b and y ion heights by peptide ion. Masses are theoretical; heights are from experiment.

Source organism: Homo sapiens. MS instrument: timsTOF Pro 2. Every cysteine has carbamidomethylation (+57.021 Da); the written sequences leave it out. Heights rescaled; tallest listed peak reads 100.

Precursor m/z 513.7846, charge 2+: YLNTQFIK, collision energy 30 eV
391.20 43 b3
407.27 27 y3
620.30 20 b5
636.37 38 y5
750.41 100 y6
767.37 29 b6
863.50 21 y7
880.46 9 b7

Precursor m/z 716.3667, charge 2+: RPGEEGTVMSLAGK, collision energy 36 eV
388.26 69 y4
440.23 55 b4
475.29 62 y5
569.27 62 b5
727.34 61 b7
826.41 99 b8
863.47 45 y9
957.45 58 b9
1044.48 47 b10
1157.56 100 b11
1178.57 51 y12
1228.60 40 b12
1275.62 14 y13

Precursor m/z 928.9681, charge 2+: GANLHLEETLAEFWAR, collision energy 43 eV
432.24 95 y3
493.25 52 b5
579.30 54 y4
708.35 99 y5
864.42 45 b8
892.47 100 y7
1149.59 61 b11
1251.60 40 y10
1278.63 20 b12
1364.68 31 y11
1425.70 21 b13

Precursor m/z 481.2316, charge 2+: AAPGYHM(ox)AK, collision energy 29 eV
365.19 51 y3
502.24 79 y4
665.31 34 y5
722.33 100 y6
819.38 84 y7

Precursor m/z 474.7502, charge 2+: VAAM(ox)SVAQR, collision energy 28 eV
374.21 34 y3
389.19 67 b4
473.28 100 y4
476.22 69 b5
560.32 36 y5
707.35 69 y6
778.39 51 y7
849.42 75 y8